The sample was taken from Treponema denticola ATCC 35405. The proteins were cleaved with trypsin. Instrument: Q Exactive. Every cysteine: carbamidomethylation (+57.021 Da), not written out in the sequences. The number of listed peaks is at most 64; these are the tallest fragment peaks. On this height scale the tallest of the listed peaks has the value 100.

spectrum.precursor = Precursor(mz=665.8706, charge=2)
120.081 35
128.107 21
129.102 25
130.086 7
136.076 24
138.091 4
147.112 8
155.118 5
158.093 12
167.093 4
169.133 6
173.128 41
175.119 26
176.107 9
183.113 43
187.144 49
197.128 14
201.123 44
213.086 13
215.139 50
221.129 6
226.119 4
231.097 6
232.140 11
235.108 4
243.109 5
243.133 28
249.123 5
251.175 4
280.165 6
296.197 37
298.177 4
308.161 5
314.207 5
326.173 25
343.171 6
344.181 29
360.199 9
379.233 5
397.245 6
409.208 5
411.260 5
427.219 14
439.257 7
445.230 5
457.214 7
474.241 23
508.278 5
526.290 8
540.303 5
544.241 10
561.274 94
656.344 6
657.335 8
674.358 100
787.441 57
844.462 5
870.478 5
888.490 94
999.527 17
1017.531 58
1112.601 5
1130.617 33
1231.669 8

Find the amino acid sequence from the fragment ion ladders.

The precursor ion (m/z 665.8706, charge 2+) has a neutral mass of 1329.727 Da.

y ions: C-terminus first, starting mass water plus a proton (19.018):
y1 175.119: +156.101 = R
y2 232.140: +57.021 = G
y3 360.199: +128.059 = Q
y4 474.241: +114.042 = N
y5 561.274: +87.033 = S
y6 674.358: +113.084 = L/I
y7 787.441: +113.083 = L/I
y8 888.490: +101.049 = T
y9 1017.531: +129.041 = E
y10 1130.617: +113.086 = L/I
y11 1231.669: +101.052 = T
Difference between MH+ and the last y ion: 99.06 = V

Series: b; read from: N-terminus; start: a proton (1.007):
b2 201.123: +200.116 = possibly L/I + S, or T + V
b3 314.207: +113.084 = L/I

The sequence assigned to this spectrum is VTLETLLSNQGR, and its computed mass is 1329.725 Da. The mass differences alone cannot distinguish L from I.

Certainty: 0.99
Ion assignments: 158.09 is y(1)-NH3; 173.13 is a(2); 175.12 is y(1); 183.11 is b(2)-H2O; 187.14 is internal-TL-CO; 197.13 is internal-TL-H2O; 201.12 is b(2); 213.09 is internal-ET-H2O; 215.14 is internal-TL; 231.10 is internal-ET; 232.14 is y(2); 243.11 is internal-NQ; 243.13 is internal-LE; 296.20 is b(3)-H2O; 314.21 is b(3); 326.17 is internal-TLE-H2O; 343.17 is y(3)-NH3; 344.18 is internal-TLE; 360.20 is y(3); 445.23 is internal-TLET; 457.21 is y(4)-NH3; 474.24 is y(4); 526.29 is b(5)-H2O; 561.27 is y(5); 656.34 is y(6)-H2O; 657.34 is y(6)-NH3; 674.36 is y(6); 787.44 is y(7); 870.48 is y(8)-H2O; 888.49 is y(8); 999.53 is y(9)-H2O; 1017.53 is y(9); 1112.60 is y(10)-H2O; 1130.62 is y(10); 1231.67 is y(11)